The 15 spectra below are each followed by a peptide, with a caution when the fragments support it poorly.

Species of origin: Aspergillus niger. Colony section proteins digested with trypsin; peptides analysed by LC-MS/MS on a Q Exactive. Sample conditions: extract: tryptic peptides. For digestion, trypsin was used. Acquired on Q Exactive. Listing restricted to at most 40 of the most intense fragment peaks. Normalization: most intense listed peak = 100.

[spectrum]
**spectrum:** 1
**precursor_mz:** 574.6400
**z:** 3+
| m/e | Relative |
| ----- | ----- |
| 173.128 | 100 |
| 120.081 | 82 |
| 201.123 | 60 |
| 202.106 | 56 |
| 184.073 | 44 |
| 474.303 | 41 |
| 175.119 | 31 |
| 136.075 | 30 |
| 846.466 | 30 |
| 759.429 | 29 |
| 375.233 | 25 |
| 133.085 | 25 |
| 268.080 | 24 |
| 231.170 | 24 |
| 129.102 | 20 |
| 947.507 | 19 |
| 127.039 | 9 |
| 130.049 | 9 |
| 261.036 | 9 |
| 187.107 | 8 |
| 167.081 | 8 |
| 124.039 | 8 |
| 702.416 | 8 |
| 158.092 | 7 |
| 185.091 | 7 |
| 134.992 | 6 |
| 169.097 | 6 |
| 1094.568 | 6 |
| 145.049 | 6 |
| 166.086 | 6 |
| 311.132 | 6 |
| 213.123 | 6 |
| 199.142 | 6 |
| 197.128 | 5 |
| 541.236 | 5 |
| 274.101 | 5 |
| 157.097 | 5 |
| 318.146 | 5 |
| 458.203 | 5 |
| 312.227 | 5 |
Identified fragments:
- y1, 175.12
- y3, 375.23
- y4, 474.30
- y6, 702.42
- y7, 759.43
- y8, 846.47
- y9, 947.51
- y10, 1094.57
- b2, 201.12
- y1-NH3, 158.09
- a2, 173.13
- int(PS-CO), 157.10
- int(PS-H2O), 167.08
- int(VS-H2O), 169.10
- int(PS), 185.09
- int(VS), 187.11
- int(VV), 199.14
- int(SGE), 274.10
- imm. F, 120.08
Candidates, best first: {"SLVSGPSFTSGEVVSLR": 0.99}
Explained intensity: 61%
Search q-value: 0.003

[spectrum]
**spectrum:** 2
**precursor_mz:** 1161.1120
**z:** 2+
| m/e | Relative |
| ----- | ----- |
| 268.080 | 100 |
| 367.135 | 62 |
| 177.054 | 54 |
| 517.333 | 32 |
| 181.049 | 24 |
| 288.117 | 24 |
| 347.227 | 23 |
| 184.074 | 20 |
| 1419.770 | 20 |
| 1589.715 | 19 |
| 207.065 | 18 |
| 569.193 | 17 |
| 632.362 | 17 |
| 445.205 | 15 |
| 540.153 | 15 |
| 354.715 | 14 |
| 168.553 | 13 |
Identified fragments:
- y3, 347.23
- y5, 517.33
- y6, 632.36
- y14, 1419.77
Candidates, best first: {"GVSEAGSVTITNTGLTSLDGISLK with an M+1 precursor": 0.60}

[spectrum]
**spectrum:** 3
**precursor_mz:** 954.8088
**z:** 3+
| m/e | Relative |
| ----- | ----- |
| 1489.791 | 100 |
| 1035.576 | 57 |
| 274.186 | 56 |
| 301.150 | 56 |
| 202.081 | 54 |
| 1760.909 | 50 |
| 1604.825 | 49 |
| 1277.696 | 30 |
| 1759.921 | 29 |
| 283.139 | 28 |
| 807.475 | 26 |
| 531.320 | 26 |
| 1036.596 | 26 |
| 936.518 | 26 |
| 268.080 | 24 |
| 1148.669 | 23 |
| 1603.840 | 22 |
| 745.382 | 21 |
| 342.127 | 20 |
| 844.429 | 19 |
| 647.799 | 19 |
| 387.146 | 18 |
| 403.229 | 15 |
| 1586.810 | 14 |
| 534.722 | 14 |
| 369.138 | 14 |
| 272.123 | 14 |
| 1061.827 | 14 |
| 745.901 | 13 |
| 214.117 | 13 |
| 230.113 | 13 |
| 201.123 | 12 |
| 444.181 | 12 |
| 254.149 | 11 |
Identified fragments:
- y2, 274.19
- y3, 403.23
- y4, 531.32
- y6, 807.48
- y7, 936.52
- y8, 1035.58
- y9, 1148.67
- y10, 1277.70
- y12, 1489.79
- y13, 1603.84
- y15, 1759.92
- b2, 202.08
- b3, 301.15
- y13-NH3, 1586.81
- b3-H2O, 283.14
- int(VN), 214.12
- int(AEA), 272.12
- int(PDE), 342.13
- y15 13C, 1760.91
Candidates, best first: {"NSVEGAEADAGVGVNPDELVEYIKEVR with an M+3 precursor": 0.98}
Explained intensity: 70%
Species: Aspergillus niger

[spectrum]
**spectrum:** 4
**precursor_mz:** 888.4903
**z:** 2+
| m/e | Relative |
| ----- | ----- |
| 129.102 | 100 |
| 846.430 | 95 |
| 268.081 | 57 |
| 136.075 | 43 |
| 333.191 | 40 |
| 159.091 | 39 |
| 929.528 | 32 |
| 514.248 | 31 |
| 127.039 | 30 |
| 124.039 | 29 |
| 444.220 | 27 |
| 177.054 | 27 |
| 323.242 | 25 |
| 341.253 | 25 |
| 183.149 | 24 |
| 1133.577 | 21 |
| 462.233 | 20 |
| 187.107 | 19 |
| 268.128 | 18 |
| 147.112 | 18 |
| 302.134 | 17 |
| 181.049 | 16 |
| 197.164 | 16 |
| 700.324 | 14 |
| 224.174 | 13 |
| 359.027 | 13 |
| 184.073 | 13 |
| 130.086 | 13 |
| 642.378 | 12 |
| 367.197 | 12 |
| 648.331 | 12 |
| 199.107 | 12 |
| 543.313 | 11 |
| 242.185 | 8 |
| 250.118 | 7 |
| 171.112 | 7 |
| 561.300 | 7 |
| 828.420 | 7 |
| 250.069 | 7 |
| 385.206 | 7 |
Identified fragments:
- y1, 147.11
- y2, 333.19
- y3, 462.23
- y4, 561.30
- y5, 648.33
- y7, 846.43
- y10, 1133.58
- b2, 242.19
- b3, 341.25
- b5, 543.31
- b6, 642.38
- b9, 929.53
- y1-H2O, 129.10
- y1-NH3, 130.09
- y3-H2O, 444.22
- y7-H2O, 828.42
- b2-H2O, 224.17
- b3-H2O, 323.24
- int(PT-CO), 171.11
- int(VS), 187.11
- int(PT), 199.11
- int(VSD), 302.13
- int(SSIP), 385.21
- int(PTSVE), 514.25
- int(PTSVEW), 700.32
- imm. W, 159.09
Candidates, best first: {"KLVSDVSSIPTSVEWK with an M+1 precursor": 0.99}
Explained intensity: 67%
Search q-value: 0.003

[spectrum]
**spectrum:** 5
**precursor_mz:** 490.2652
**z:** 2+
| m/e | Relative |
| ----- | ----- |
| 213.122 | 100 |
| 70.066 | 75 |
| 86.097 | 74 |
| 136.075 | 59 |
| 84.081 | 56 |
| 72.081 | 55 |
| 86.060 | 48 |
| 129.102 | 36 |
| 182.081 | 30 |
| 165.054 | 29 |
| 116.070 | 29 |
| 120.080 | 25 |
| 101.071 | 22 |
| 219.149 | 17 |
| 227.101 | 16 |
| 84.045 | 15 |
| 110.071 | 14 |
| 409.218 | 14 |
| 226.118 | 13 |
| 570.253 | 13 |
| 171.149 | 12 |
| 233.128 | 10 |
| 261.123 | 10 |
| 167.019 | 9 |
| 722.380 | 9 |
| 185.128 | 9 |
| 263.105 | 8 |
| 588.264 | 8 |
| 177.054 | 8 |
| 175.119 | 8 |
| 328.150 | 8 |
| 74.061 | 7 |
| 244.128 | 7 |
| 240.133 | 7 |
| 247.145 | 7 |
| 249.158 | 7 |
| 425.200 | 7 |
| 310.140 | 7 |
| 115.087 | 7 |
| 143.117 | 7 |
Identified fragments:
- y1, 175.12
- y3, 409.22
- y6, 722.38
- b2-H2O, 240.13
- imm. V, 72.08
- imm. E-H2O, 84.05
- imm. K-NH3, 84.08
- imm. F, 120.08
Candidates, best first: {"KEVVDSFR": 0.55}

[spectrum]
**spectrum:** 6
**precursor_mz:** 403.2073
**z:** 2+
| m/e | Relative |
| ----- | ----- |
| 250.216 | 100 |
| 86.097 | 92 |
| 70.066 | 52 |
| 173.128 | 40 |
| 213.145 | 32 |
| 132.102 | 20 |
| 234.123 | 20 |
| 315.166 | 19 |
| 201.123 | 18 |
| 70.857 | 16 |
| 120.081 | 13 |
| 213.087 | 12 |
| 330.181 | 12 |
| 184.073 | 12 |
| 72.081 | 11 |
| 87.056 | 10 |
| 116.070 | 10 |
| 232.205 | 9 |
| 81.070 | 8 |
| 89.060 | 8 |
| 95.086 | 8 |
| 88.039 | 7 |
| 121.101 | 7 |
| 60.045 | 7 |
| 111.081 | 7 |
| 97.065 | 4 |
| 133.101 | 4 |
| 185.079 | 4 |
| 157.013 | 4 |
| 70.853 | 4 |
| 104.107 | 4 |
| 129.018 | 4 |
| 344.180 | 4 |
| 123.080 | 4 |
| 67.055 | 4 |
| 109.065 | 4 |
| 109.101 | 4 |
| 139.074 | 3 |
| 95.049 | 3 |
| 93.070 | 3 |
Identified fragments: no assignments
Candidates, best first: unidentified

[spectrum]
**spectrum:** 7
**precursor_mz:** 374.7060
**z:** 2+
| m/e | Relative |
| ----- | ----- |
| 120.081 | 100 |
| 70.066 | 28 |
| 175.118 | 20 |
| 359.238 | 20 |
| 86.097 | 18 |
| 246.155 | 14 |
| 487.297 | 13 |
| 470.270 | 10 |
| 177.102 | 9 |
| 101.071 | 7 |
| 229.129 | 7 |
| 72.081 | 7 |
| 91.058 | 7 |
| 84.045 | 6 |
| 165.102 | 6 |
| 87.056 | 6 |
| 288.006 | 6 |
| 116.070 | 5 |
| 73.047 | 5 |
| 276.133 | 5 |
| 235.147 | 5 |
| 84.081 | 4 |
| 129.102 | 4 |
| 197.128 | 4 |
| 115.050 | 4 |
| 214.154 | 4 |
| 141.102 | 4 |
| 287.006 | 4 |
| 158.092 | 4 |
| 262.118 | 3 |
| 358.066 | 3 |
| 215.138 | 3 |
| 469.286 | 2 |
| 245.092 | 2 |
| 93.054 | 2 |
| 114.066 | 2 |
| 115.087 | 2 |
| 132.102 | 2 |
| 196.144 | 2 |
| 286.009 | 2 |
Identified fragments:
- y1, 175.12
- y2, 246.16
- y3, 359.24
- y4, 487.30
- b2, 115.05
- b3, 262.12
- y1-NH3, 158.09
- y2-NH3, 229.13
- y4-H2O, 469.29
- y4-NH3, 470.27
- a2, 87.06
- int(FQ), 276.13
- imm. Q-NH3, 84.05
- imm. L/I, 86.10
- imm. Q, 101.07
- imm. F, 120.08
Candidates, best first: {"GGFQIAR": 0.99}
Explained intensity: 66%
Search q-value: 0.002

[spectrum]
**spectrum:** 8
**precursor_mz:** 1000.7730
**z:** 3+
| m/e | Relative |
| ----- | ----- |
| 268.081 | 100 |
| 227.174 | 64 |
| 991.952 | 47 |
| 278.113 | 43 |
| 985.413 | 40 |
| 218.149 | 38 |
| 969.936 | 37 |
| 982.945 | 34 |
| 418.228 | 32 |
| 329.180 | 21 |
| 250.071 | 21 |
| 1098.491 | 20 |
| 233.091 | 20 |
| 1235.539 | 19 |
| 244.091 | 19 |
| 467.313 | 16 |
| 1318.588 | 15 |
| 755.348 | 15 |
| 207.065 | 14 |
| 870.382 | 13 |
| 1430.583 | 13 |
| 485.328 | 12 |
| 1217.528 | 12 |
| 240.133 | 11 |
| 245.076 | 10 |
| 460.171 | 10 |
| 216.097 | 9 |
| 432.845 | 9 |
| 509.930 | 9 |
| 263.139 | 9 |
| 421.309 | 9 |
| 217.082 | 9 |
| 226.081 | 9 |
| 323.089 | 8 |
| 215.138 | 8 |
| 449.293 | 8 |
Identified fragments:
- y2, 218.15
- y4, 418.23
- y7, 755.35
- y8, 870.38
- y9, 985.41
- y10, 1098.49
- y11, 1235.54
- b2, 227.17
- y3-H2O, 329.18
- y11-H2O, 1217.53
Candidates, best first: {"IIYNEDTSTYVM[Oxidation]WMHIDDSSYAEAK with an M+2 precursor": 0.45, "IIYNEDTSTYVMWM[Oxidation]HIDDSSYAEAK with an M+2 precursor": 0.25, "IIYN[Deamidated]EDTSTYVM[Oxidation]WMHIDDSSYAEAK with an M+1 precursor": 0.20}

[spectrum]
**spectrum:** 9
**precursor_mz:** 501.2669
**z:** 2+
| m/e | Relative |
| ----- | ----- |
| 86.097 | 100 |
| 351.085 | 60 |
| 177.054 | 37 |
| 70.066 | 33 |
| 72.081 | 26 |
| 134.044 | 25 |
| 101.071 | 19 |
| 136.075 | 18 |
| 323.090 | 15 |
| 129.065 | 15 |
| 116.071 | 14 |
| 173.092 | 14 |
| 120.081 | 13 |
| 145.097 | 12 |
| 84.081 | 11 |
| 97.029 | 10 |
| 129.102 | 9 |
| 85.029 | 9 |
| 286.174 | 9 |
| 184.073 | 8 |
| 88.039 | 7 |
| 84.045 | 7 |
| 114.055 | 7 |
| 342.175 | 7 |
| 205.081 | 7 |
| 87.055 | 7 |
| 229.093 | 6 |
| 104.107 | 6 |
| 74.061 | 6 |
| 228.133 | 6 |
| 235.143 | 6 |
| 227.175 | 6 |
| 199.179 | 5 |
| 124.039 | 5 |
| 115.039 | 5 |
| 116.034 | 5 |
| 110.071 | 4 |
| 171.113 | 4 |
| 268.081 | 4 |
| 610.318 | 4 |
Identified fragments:
- y1, 134.04
- y2, 205.08
- b2, 173.09
- b3, 286.17
- y1-H2O, 116.03
- b6-NH3, 610.32
- a1, 74.06
- a2, 145.10
- int(LNN), 342.18
- imm. L/I, 86.10
- imm. N, 87.06
- imm. D, 88.04
Candidates, best first: {"TAILNNIGAD": 0.50}

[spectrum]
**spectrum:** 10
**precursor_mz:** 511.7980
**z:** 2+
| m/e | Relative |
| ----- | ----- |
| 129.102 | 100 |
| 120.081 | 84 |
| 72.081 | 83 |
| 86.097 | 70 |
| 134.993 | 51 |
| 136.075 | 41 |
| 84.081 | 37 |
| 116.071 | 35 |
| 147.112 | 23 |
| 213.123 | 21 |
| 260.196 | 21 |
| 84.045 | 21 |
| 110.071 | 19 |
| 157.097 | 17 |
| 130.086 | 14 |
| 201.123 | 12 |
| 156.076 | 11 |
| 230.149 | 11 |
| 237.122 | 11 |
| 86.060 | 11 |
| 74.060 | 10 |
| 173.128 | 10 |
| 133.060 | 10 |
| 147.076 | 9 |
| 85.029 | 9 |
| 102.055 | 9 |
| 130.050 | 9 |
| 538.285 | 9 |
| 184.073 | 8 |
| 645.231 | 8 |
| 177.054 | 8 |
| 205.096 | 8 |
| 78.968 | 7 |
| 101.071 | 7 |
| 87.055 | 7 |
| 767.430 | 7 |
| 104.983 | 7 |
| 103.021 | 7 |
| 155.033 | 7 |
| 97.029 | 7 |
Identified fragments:
- y1, 147.11
- y2, 260.20
- y4, 538.29
- y6, 767.43
- b2, 157.10
- y1-NH3, 130.09
- a2, 129.10
- int(VT-CO), 173.13
- int(VT), 201.12
- int(TK), 230.15
- imm. V, 72.08
- imm. T, 74.06
- imm. K-NH3, 84.08
- imm. L/I, 86.10
- imm. Y, 136.08
Candidates, best first: {"GVVTKYDLK": 0.80}

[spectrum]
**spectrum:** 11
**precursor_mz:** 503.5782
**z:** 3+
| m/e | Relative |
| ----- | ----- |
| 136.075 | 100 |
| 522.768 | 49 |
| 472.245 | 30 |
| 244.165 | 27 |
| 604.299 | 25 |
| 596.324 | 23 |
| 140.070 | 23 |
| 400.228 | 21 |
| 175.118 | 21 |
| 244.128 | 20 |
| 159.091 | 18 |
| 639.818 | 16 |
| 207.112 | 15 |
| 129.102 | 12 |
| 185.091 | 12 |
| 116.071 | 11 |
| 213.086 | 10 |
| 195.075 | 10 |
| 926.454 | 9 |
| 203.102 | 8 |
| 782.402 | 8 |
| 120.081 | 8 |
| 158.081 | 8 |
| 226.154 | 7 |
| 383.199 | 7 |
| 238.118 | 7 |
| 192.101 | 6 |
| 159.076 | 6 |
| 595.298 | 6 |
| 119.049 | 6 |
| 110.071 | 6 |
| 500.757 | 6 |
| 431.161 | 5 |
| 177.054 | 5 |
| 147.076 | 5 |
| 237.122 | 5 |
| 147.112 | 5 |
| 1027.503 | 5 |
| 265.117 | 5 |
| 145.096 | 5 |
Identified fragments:
- y1, 175.12
- y3, 400.23
- y8^2+, 472.25
- y9^2+, 522.77
- y10^2+, 604.30
- y11^2+, 639.82
- y3-NH3, 383.20
- y5-NH3, 596.32
- y6-NH3, 782.40
- y8-NH3, 926.45
- y9-NH3, 1027.50
- y10-H2O^2+, 595.30
- b2-H2O, 213.09
- a2, 203.10
- int(TG), 159.08
- int(YT-CO), 237.12
- int(YT), 265.12
- imm. Y, 136.08
- imm. W, 159.09
Candidates, best first: {"ETAYTGSWGRPQR": 0.99}
Explained intensity: 64%
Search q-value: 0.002

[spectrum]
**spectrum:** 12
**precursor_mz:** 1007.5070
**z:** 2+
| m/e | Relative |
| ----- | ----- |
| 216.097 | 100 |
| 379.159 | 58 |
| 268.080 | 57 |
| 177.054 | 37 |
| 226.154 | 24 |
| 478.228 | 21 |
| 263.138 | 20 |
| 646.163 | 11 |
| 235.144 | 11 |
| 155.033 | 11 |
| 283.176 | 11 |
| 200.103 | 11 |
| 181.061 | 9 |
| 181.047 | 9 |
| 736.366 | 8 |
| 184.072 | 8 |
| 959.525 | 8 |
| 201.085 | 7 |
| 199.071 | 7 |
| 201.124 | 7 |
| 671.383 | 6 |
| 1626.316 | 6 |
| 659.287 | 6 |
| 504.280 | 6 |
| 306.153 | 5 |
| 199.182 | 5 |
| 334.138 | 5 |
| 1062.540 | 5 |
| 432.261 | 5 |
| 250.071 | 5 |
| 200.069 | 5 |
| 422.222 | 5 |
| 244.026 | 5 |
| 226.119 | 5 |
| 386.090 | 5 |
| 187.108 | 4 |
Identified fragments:
- y10, 959.53
- b2, 216.10
- b3, 379.16
- b4, 478.23
- y2-H2O, 200.10
- y2-NH3, 201.09
- b2-NH3, 199.07
- int(GPK), 283.18
Candidates, best first: {"SQYVVFNSEGPKLGFAAQA with an M+1 precursor": 0.60}

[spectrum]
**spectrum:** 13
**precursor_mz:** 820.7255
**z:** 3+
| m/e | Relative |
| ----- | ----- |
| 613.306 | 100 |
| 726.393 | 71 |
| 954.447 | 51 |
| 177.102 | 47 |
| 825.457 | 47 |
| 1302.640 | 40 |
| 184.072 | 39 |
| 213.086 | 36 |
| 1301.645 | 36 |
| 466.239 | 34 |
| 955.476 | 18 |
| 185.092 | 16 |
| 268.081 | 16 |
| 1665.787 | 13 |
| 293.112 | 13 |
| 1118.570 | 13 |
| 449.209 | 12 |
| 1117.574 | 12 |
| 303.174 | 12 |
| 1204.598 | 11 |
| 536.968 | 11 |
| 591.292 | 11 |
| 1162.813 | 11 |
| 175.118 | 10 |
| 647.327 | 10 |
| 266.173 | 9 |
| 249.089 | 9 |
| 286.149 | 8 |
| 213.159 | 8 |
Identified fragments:
- y1, 175.12
- y3, 303.17
- y4, 466.24
- y5, 613.31
- y6, 726.39
- y7, 825.46
- y10, 1204.60
- y11, 1301.65
- y3-NH3, 286.15
- y4-NH3, 449.21
- a2, 177.10
- int(PS), 185.09
- int(PD), 213.09
- int(VI), 213.16
- int(YE), 293.11
- y11 13C, 1302.64
Candidates, best first: {"GFPDVAAHSFEPSYEVIFYGAR with an M+1 precursor": 0.90}
Explained intensity: 69%
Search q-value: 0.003

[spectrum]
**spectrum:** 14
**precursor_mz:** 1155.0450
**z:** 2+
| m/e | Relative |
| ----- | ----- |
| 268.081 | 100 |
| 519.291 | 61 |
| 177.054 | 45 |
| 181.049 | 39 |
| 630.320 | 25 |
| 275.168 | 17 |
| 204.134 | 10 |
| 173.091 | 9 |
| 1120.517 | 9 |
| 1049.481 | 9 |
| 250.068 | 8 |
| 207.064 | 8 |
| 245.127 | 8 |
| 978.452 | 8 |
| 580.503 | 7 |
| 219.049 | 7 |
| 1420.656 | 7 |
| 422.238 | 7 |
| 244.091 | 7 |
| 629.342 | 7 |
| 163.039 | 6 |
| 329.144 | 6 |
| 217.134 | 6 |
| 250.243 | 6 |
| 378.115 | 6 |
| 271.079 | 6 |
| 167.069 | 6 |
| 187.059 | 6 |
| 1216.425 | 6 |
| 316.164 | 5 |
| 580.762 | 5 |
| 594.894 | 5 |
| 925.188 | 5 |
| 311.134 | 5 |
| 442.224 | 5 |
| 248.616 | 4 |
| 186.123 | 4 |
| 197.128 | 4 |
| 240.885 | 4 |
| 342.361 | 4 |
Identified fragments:
- y2, 204.13
- y3, 275.17
- y4, 422.24
- y5, 519.29
- y9, 978.45
- y10, 1049.48
- y11, 1120.52
- y14, 1420.66
- b2, 173.09
- y2-H2O, 186.12
- y6-NH3, 630.32
- b4-H2O, 329.14
- b5-H2O, 442.22
- int(GGE), 244.09
- int(PFA), 316.16
Candidates, best first: {"TASSLGGEWTAQAASEDQPFAGK": 0.90}
Explained intensity: 38%
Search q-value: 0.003

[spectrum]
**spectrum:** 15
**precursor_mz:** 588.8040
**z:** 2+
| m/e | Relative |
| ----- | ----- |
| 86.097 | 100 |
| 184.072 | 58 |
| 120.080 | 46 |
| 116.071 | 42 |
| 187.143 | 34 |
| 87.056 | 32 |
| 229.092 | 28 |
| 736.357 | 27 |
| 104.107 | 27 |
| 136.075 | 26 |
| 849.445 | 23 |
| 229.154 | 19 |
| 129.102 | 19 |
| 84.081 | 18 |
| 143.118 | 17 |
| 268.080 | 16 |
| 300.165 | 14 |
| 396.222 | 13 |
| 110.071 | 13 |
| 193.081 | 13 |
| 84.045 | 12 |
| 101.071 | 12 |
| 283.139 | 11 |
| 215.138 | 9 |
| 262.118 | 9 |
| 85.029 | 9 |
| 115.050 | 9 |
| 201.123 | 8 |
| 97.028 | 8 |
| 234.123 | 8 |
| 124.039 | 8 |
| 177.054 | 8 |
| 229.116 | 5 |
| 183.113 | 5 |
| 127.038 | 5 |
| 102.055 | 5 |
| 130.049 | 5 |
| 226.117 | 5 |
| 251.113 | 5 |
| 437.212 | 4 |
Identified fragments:
- y3, 437.21
- y6, 736.36
- y7, 849.45
- b2, 115.05
- b3, 229.09
- a2, 87.06
- imm. E-H2O, 84.05
- imm. L/I, 86.10
- imm. E, 102.06
- imm. F, 120.08
Candidates, best first: {"GGNVLGLERFD": 0.99}
Explained intensity: 39%
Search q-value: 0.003